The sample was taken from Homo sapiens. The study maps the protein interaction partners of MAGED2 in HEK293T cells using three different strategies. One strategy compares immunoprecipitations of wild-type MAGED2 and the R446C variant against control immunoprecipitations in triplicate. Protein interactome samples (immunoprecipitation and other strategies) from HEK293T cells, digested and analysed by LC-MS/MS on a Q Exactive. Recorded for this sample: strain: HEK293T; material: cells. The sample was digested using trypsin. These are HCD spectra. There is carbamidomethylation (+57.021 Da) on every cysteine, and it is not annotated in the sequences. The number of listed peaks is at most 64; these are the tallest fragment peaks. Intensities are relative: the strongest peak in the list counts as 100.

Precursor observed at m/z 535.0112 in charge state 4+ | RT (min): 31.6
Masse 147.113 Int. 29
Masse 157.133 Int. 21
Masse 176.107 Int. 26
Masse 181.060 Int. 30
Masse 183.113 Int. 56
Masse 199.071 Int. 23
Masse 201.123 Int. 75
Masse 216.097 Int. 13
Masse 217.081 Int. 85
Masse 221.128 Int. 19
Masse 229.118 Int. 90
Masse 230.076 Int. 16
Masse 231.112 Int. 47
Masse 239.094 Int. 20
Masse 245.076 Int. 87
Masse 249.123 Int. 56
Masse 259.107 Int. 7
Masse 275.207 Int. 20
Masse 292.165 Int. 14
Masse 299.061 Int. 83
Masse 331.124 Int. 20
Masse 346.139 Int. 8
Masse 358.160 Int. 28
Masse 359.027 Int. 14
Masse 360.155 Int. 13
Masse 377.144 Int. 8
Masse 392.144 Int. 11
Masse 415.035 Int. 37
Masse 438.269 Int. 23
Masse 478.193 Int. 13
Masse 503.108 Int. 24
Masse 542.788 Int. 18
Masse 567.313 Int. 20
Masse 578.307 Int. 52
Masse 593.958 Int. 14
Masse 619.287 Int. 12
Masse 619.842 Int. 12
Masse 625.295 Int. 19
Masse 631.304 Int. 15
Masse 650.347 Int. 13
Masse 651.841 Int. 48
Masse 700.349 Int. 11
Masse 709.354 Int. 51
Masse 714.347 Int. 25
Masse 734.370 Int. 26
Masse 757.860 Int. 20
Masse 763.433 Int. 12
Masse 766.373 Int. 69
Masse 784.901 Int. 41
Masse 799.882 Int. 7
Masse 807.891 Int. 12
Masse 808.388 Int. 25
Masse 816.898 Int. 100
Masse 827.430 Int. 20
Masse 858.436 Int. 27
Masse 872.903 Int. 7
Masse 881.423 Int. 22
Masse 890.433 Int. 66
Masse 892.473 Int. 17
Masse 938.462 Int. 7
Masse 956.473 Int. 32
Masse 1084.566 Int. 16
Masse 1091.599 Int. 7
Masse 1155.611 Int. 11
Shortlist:
- LDEFTNDFAKELM[Oxidation]EYKK (99%)
Modified residues: oxidation on M13 | Error: +3.4 ppm | Explained intensity: 76% | Source protein: E3 ubiquitin-protein ligase RBBP6 (RBBP6, Q7Z6E9) | Position in protein: 658-674 | Protein's organism: Homo sapiens | Residues whose order the peaks leave open: L1-D2
Fragment annotation:
- 147.113: y1
- 201.123: a2
- 216.097: int TN
- 217.081: int DE-CO
- 221.128: int FT-CO
- 229.118: b2
- 230.076: int ND
- 231.112: int FT-H2O
- 245.076: int DE
- 249.123: int FT
- 275.207: y2
- 292.165: int YK
- 331.124: int TND
- 358.160: b3
- 377.144: int NDF
- 392.144: int DEF
- 438.269: y3
- 478.193: int FTND
- 542.788: y8++
- 567.313: y4
- 578.307: y9++
- 593.958: y14+++
- 619.842: y10-CH4SO++
- 650.347: y5-CH4SO
- 651.841: y10++
- 700.349: y11-H2O++
- 709.354: y11++
- 714.347: y5
- 757.860: y12-NH3++
- 763.433: y6-CH4SO
- 766.373: y12++
- 784.901: y13-CH4SO++
- 807.891: y13-H2O++
- 808.388: y13-NH3++
- 816.898: y13++
- 827.430: y6
- 858.436: y14-CH4SO++
- 881.423: y14-H2O++
- 890.433: y14++
- 892.473: y7-CH4SO
- 938.462: y7-H2O
- 956.473: y7
- 1084.566: y8
- 1155.611: y9